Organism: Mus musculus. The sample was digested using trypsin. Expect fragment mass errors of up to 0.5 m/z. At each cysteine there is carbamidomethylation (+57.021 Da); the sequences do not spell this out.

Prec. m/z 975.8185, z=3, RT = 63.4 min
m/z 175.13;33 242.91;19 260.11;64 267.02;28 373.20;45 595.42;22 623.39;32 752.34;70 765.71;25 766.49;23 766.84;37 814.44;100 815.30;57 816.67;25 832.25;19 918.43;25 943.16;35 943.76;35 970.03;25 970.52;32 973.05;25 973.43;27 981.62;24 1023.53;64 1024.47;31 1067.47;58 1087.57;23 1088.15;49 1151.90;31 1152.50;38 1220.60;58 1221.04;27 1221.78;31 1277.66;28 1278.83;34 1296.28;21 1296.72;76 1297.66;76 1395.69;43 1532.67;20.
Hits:
1. VCLLHEKTPVSEHVTKCCSGSLVER, confident, 99%
Mods: only the fixed ones
Chemical formula: C122H205N37O40S3
Theoretical neutral mass: 2924.4307 Da
Backbone bonds with an ion: 13 of 24
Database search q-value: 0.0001
Protein match: Albumin (Alb, P07724)
Measured neutral mass: 2924.434 Da
Assignments:
175.13	y1
1067.47	y9
1296.72	y11
1395.69	y12
1532.67	y13
766.84	y13++
973.43	y17++
1023.53	y18++
1087.57	y19++
1152.50	y20++
1220.60	y21++
814.44	y21+++
943.16	y24+++
260.11	b2
373.20	b3
623.39	b5
752.34	b6
981.62	b8
765.71	b13++
595.42	a5
970.03	prec-H2O+++
1297.66	y11 iso1